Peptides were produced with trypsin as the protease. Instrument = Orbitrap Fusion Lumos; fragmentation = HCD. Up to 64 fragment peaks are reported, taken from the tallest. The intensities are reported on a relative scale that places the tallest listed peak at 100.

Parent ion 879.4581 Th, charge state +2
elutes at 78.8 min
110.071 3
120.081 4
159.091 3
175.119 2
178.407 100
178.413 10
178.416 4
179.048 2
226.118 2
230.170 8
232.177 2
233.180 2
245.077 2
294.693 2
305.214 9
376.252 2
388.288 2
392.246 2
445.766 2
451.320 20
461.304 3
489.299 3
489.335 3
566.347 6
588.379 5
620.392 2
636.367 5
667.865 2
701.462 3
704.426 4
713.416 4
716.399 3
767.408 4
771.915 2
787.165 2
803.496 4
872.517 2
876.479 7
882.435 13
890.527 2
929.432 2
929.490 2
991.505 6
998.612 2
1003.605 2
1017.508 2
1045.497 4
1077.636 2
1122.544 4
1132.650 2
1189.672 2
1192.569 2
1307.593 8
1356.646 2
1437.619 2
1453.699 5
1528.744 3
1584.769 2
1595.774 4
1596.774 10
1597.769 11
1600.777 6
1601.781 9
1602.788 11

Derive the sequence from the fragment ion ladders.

A precursor at m/z 879.4581 with charge 2+ means a neutral mass of 1756.902 Da.

y ions, from the C-terminus, starting at water plus a proton (19.018):
y1 451.320: +432.302 = K(+304.21)
y2 566.347: +115.027 = D
y3 713.416: +147.069 = F
y4 876.479: +163.063 = Y
y5 991.505: +115.026 = D
y6 1122.544: +131.039 = M
y8 1356.646: +234.102 = a gap (could be A + Y, or F + S, or H + P, in either order)
From the end of the y ladder to the whole peptide (MH+): 401.26 = P with the terminal +304.21

Beginning at a proton (1.007), read the b ions from the N-terminus:
b2 489.299: +488.292 = a gap (could be P + S, after taking off the terminal +304.21, in either order)
b3 636.367: +147.068 = F
b4 767.408: +131.041 = M
b5 882.435: +115.027 = D
b6 1045.497: +163.062 = Y
b7 1192.569: +147.072 = F
b8 1307.593: +115.024 = D
Step from the final b ion to the whole peptide (MH+ - H2O): 432.31 = K(+304.21)

Joining the ladders at b 489.299 and y 1356.646: 87.03 = S

For the matched peptide, [TMTpro]-PSFMDYFDK[TMTpro], the calculated mass is 1756.899 Da.

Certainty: 0.99
Identified fragments:
ion	m/z
imm. F	120.081
tag ion	305.214
y1	451.320
a2	461.304
b2	489.299
y2	566.347
b3	636.367
y3	713.416
b4	767.408
y4	876.479
b5	882.435
y5	991.505
a6	1017.508
b6	1045.497
y6	1122.544
b7	1192.569
b8	1307.593
y8	1356.646